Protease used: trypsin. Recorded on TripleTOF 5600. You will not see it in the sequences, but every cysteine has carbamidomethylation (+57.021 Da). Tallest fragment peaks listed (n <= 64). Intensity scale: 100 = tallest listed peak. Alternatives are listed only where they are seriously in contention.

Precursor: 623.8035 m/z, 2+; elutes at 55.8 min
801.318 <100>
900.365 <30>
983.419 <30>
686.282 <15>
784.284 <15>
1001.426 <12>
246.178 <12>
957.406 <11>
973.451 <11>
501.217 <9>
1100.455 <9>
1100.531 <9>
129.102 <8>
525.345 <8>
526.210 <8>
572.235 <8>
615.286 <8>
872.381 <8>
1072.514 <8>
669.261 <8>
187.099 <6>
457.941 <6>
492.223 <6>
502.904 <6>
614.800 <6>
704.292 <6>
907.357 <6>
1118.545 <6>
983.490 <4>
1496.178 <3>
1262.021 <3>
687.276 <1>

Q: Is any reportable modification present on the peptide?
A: No, none to report.

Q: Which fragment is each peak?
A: [(246.18, "y2 +VK"), (572.24, "b5"), (686.28, "b6 +N"), (801.32, "b7 +D"), (900.37, "b8 +V"), (1001.43, "b9 +T"), (501.22, "b9(2+)"), (129.10, "y1-H2O"), (669.26, "b6-NH3"), (784.28, "b7-NH3"), (983.42, "b9-H2O"), (872.38, "a8"), (614.80, "prec-H2O(2+)"), (615.29, "prec-NH3(2+)")]

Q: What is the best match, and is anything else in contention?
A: RDNGENDVTVK (very strong)